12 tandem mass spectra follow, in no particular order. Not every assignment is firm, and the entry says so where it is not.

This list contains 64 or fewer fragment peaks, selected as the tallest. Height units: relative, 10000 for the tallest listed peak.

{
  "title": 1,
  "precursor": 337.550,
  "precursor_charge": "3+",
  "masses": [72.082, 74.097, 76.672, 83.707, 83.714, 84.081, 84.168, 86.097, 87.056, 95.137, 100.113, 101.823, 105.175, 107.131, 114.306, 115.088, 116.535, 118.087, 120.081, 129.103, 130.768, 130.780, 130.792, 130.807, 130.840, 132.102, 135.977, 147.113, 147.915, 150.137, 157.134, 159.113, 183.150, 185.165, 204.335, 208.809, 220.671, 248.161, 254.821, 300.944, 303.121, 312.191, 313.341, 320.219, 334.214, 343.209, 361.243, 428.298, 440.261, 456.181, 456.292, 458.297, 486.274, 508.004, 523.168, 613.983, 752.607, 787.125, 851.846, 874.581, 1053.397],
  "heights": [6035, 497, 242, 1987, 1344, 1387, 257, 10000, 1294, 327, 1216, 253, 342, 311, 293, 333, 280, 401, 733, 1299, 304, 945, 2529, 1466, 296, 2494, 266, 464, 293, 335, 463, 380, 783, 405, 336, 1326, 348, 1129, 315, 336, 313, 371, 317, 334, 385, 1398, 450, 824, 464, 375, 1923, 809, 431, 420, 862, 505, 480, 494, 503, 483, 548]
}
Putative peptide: SVRLPPITK - almost certain
Calculated monoisotopic mass: 1009.6284 Da; Protein match: WD repeat-containing protein 36 (WDR36, Q8NI36); Precursor neutral mass: 1009.628 Da; Order taken from the database: S1-R3
Explained peaks:
imm. L/I	86.097
imm. V	72.082
b4	456.292
b3	343.209
imm. K-17	84.081
y1-18	129.103
y2	248.161
a4	428.298
y4	458.297
y1	147.113
y3	361.243
a2	159.113
internal-PIT	312.191

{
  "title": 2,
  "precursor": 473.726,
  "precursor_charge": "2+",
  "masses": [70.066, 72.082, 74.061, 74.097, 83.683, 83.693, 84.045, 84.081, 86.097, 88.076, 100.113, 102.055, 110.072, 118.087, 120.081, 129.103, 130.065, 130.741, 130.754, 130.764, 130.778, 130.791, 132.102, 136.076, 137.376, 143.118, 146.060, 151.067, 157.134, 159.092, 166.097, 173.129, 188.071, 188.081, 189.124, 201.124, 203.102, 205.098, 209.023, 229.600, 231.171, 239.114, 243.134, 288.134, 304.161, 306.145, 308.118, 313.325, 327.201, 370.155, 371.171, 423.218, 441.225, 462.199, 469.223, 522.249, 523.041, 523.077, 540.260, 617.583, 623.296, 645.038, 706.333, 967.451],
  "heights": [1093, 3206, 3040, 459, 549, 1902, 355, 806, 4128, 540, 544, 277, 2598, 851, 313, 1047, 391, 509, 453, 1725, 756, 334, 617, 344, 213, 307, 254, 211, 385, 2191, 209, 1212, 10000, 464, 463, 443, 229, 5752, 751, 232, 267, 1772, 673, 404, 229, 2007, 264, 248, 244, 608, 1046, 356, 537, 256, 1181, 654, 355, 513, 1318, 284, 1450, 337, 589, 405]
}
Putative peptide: HTMVATTW - almost certain
Calculated monoisotopic mass: 945.4378 Da; Protein match: CMP-N-acetylneuraminate-beta-galactosamide-alpha-2,3-sialyltransferase 1 (ST3GAL1, Q11201); Precursor neutral mass: 945.437 Da; Order taken from the database: H1-T2
Explained peaks:
y1	205.098
imm. V	72.082
imm. T	74.061
imm. H	110.072
imm. W	159.092
y2	306.145
b2	239.114
b6-18	623.296
b5	540.260
b4	469.223
b5-18	522.249
b3	370.155
a4	441.225
y2-18	288.134

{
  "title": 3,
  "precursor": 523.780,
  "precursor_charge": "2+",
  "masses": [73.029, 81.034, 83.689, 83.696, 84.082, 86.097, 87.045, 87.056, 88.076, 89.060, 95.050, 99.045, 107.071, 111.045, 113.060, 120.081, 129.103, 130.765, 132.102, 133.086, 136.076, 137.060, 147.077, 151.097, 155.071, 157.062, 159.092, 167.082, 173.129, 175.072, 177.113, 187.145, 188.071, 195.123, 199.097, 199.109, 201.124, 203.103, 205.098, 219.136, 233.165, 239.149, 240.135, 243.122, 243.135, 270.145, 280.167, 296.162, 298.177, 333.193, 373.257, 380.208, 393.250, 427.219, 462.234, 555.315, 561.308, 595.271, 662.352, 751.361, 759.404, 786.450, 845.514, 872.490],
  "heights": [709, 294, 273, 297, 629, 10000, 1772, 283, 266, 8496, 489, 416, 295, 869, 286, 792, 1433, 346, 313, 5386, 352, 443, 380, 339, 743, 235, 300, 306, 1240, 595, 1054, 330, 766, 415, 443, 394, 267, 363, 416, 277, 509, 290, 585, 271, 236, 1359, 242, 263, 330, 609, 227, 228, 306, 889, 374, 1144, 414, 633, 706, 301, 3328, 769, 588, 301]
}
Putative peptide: SSLPTVEKW - almost certain
Calculated monoisotopic mass: 1045.5444 Da; Protein match: Small G protein signaling modulator 3 (SGSM3, Q96HU1); Precursor neutral mass: 1045.545 Da; Order taken from the database: none
Explained peaks:
imm. L/I	86.097
y6	759.404
b3-18	270.145
internal-PTVEK	555.315
internal-PTVE	427.219
y5	662.352
imm. K-17	84.082
y2	333.193
b2	175.072
y1	205.098
y4	561.308
a2	147.077
y3	462.234
internal-SLP	298.177
y7	872.490
imm. W	159.092
internal-SLP-18	280.167
b2-18	157.062
y6^2	380.208

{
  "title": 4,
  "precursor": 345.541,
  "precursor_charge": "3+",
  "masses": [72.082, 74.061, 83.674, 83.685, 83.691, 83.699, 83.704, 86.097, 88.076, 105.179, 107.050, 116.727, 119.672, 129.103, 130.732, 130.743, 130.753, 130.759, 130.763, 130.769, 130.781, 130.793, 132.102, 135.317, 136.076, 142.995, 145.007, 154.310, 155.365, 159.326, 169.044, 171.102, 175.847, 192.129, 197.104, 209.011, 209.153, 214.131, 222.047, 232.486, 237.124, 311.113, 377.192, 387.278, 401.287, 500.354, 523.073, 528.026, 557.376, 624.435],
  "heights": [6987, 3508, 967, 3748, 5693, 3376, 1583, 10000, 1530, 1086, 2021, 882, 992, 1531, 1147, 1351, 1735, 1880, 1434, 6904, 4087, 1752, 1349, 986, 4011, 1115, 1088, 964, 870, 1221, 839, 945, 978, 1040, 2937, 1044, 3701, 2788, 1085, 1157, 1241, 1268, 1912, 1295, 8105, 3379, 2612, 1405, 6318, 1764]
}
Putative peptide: GRYTGVRII - almost certain
Calculated monoisotopic mass: 1033.6033 Da; Protein match: Sterile alpha motif domain-containing protein 9-like (SAMD9L, Q8IVG5); Precursor neutral mass: 1033.601 Da; Order taken from the database: G1-R2, R7-I8
Explained peaks:
imm. L/I	86.097
y3	401.287
imm. V	72.082
y5	557.376
imm. Y	136.076
imm. T	74.061
y4	500.354
b2-17	197.104
b2	214.131
b3	377.192
y1	132.102

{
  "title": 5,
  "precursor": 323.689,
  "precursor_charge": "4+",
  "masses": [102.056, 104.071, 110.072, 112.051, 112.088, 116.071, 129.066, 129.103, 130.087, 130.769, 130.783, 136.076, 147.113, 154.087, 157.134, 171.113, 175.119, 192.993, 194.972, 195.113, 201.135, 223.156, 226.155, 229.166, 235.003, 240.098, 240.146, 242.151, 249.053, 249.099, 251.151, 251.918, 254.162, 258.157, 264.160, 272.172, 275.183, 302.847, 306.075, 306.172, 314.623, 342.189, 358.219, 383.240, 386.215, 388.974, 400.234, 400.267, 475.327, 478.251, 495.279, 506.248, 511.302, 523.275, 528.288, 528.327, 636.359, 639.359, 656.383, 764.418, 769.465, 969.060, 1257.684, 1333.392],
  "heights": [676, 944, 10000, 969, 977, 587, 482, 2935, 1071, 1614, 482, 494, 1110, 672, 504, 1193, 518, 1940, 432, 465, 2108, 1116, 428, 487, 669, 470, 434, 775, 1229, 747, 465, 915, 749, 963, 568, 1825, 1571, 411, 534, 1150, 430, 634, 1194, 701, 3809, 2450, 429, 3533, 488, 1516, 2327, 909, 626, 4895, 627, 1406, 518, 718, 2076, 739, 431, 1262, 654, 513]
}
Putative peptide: RTQHIQQPRK - almost certain
Calculated monoisotopic mass: 1290.7269 Da; Protein match: Death-associated protein 1 (DAP, P51397); Precursor neutral mass: 1290.727 Da; Order taken from the database: R1-T2, P8-R9
Explained peaks:
imm. H	110.072
b4	523.275
b3	386.215
y3	400.267
y1-18	129.103
a4	495.279
y5	656.383
y4	528.327
a3	358.219
internal-HI-28	223.156
y1	147.113
y1-17	130.087
imm. R-17	112.088
b2	258.157
b4-17	506.248
internal-IQ	242.151
internal-PR	254.162
b6	764.418
y5-17	639.359
y3-17	383.240
y4-17	511.302
b5	636.359
internal-HI	251.151
b2-18	240.146
y6	769.465
y7^3	302.847

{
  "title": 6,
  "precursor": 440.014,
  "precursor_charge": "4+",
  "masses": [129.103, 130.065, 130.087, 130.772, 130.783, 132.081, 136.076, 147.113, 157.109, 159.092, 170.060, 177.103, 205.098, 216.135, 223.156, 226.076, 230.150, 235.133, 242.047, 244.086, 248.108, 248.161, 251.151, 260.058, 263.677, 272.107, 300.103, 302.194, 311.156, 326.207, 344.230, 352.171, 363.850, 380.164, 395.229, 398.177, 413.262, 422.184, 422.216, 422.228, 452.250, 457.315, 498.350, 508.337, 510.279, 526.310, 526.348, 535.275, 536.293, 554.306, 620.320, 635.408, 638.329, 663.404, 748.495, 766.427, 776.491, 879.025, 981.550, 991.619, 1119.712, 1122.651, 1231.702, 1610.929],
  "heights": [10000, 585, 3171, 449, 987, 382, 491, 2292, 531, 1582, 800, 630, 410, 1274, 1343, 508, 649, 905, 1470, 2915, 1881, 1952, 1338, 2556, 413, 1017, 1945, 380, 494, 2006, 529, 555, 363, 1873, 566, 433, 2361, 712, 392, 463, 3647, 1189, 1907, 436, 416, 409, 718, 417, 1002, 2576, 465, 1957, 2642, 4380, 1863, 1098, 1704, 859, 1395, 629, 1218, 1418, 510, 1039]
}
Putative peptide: RQKIHISKKWGFTK - almost certain
Calculated monoisotopic mass: 1756.0260 Da; Precursor neutral mass: 1756.027 Da; Order taken from the database: R1-K3, S7-K8
Explained peaks:
y1-18	129.103
b5	663.404
y4	452.250
y1-17	130.087
y5	638.329
b3	413.262
y1	147.113
a5	635.408
y2	248.161
a4	498.350
a6	748.495
b6	776.491
imm. W	159.092
y8	981.550
b9	1119.712
internal-ISKK	457.315
y6	766.427
b13	1610.929
prec^2	879.025
b4	526.348
y2-18	230.150
b8	991.619
y3	395.229
internal-SKK	344.230
y10	1231.702
y5-17^2	311.156
y5-18	620.320
b4-18	508.337
b4^2	263.677

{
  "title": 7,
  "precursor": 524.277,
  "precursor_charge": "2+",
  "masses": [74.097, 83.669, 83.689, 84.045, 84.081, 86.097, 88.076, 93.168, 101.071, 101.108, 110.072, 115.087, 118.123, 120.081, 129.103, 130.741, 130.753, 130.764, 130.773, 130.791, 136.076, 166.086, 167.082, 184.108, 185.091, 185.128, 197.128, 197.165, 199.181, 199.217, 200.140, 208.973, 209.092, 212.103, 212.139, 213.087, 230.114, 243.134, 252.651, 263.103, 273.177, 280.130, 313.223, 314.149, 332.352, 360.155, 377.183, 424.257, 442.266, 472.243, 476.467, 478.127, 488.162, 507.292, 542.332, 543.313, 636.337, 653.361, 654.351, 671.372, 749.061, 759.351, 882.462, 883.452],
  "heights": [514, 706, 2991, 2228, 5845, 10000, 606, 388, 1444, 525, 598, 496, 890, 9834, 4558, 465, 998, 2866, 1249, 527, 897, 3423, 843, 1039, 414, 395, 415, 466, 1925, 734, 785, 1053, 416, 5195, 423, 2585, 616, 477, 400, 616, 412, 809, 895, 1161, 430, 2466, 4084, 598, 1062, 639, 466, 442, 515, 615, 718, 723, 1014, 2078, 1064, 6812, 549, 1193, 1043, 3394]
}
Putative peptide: KAIETQPNF - almost certain
Calculated monoisotopic mass: 1046.5397 Da; Protein match: UDP-N-acetylglucosamine--peptide N-acetylglucosaminyltransferase 110 kDa subunit (OGT, O15294); Precursor neutral mass: 1046.539 Da; Order taken from the database: K1-A2
Explained peaks:
imm. L/I	86.097
imm. F	120.081
b6	671.372
imm. K-17	84.081
internal-PN	212.103
y3	377.183
y1	166.086
y3-17	360.155
imm. E-18	84.045
b6-18	653.361
imm. Q	101.071
b6-17	654.351
b4	442.266
b8	882.462
internal-PN-28	184.108
b3	313.223
y2	280.130
b2	200.140
b5	543.313
internal-IETQ	472.243
y2-17	263.103
internal-TQ	230.114
b4-18	424.257
a1	101.108
internal-IE	243.134
internal-AI	185.128

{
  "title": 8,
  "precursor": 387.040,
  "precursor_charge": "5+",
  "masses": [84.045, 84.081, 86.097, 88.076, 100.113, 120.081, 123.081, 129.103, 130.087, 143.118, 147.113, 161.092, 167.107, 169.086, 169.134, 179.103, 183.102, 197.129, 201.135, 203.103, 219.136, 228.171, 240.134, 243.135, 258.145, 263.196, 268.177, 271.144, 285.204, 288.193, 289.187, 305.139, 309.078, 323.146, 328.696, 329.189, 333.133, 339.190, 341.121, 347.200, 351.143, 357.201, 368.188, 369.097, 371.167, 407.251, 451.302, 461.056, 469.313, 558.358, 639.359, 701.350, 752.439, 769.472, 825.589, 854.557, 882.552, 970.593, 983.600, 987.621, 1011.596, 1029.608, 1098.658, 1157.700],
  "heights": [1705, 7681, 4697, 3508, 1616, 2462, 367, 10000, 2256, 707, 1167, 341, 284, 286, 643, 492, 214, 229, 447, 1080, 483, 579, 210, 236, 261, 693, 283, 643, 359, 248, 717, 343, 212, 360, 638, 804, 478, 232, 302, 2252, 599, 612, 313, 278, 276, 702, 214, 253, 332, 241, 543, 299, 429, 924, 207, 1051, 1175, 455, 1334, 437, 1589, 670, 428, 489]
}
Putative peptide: unidentified
Precursor neutral mass: 1930.164 Da

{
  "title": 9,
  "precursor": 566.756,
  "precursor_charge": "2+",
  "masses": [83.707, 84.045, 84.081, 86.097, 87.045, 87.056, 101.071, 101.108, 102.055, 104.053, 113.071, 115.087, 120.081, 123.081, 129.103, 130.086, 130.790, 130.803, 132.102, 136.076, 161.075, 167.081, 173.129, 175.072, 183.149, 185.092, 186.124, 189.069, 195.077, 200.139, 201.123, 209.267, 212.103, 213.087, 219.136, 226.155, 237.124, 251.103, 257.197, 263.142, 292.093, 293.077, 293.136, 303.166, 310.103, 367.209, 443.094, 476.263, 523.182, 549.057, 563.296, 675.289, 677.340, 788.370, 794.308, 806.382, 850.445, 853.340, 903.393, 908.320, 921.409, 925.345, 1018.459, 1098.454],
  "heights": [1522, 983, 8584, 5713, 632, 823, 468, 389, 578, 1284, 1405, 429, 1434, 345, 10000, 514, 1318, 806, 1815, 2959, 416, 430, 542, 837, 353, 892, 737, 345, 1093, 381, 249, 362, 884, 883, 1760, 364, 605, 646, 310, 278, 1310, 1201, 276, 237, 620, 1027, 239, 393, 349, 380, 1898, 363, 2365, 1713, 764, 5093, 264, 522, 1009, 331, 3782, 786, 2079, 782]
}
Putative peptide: NPDENSRGML - almost certain
Calculated monoisotopic mass: 1131.4979 Da; Protein match: Leukosialin (SPN, P16150); Precursor neutral mass: 1131.497 Da; Order taken from the database: R7-G8
Explained peaks:
imm. L/I	86.097
y7	806.382
y8	921.409
y6	677.340
y9	1018.459
y5	563.296
y1	132.102
y7-18	788.370
imm. M	104.053
b2-17	195.077
y8-18	903.393
imm. E-18	84.045
b2	212.103
a1	87.056
b3-17	310.103
imm. E	102.055
b8-17	853.340
y4	476.263
y2	263.142

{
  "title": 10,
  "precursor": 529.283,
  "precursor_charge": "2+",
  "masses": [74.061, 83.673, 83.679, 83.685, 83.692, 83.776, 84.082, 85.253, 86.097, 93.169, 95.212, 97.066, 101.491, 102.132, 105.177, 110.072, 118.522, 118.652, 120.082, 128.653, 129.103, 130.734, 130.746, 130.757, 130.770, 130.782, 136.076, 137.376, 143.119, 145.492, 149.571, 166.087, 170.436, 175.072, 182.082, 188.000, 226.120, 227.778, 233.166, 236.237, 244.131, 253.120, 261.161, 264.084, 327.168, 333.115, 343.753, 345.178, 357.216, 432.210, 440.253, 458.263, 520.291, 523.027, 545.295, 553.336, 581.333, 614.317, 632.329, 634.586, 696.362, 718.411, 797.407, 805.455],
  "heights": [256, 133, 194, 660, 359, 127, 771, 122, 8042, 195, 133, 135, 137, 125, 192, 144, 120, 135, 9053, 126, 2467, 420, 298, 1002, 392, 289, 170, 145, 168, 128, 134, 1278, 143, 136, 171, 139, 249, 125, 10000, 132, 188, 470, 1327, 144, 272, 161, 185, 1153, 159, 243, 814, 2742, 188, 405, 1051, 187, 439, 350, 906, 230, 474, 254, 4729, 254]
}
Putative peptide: FITDKISSF - almost certain
Calculated monoisotopic mass: 1056.5492 Da; Protein match: Nucleolar protein 9 (NOP9, Q86U38); Precursor neutral mass: 1056.551 Da; Order taken from the database: F1-I2, K5-I6
Explained peaks:
a2	233.166
imm. F	120.082
imm. L/I	86.097
y7	797.407
internal-ITDK	458.263
b2	261.161
y1	166.087
internal-TDK	345.178
imm. K-17	84.082
y6	696.362
y2	253.120
y5	581.333
internal-TDK-18	327.168
imm. T	74.061
b6	718.411
b7	805.455
internal-DK	244.131
internal-DKI	357.216
internal-SS	175.072

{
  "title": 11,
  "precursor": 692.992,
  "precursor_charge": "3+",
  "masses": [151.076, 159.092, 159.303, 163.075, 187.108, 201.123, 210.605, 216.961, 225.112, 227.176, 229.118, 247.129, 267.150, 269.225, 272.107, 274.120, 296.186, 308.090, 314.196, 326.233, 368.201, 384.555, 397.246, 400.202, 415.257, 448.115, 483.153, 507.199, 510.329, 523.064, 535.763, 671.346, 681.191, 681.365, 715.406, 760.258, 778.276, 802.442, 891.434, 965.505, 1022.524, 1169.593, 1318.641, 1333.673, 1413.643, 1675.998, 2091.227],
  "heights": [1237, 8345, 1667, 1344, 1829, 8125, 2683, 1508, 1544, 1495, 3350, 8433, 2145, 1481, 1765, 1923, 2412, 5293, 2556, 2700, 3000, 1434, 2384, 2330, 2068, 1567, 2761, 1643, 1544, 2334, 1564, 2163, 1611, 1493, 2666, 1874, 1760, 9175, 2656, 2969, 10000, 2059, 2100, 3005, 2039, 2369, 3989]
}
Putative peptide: ISWYDNEFGYSNRVVDL - highly likely
Calculated monoisotopic mass: 2075.9589 Da; Protein match: Glyceraldehyde-3-phosphate dehydrogenase (GAPDH, P04406); Precursor neutral mass: 2075.954 Da; Order taken from the database: I1-S2, W3-E7, N12-V15, D16-L17
Explained peaks:
y9	1022.524
y7	802.442
y2	247.129
imm. W	159.092
b2	201.123
y2-18	229.118
y8	965.505
y6	715.406
y10	1169.593
internal-SW	274.120

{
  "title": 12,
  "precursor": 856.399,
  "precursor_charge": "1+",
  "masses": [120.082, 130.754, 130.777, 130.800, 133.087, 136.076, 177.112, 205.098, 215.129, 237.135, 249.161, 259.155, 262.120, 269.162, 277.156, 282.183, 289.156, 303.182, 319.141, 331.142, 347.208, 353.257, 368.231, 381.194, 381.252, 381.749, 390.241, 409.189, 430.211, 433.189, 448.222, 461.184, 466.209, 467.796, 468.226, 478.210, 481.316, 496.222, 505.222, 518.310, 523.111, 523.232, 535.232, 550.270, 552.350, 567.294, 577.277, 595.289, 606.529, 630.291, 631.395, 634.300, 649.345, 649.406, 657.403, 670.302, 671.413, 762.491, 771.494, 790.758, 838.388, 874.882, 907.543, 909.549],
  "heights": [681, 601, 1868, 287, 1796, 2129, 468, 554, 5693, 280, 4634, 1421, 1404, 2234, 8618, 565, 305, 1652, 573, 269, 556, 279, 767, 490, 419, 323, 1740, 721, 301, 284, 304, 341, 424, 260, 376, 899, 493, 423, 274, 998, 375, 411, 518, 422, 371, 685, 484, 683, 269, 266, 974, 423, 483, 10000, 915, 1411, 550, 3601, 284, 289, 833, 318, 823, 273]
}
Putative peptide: VSFGGFGW - highly likely
Calculated monoisotopic mass: 855.3915 Da; Protein match: Rap1 GTPase-activating protein 2 (RAP1GAP2, Q684P5); Precursor neutral mass: 855.392 Da; Order taken from the database: V1-S2
Explained peaks:
y6	670.302
y2	262.120
prec-18	838.388
y3	409.189
a6	567.294
b6	595.289
imm. F	120.082
y1	205.098
b6-18	577.277
y4	466.209
b7-18	634.300
y5	523.232
b5	448.222
b5-18	430.211

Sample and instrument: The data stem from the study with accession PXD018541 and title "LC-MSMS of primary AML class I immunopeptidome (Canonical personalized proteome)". The analysed material came from Homo sapiens. Undigested sample; no protease applied. Which instrument? Q Exactive HF.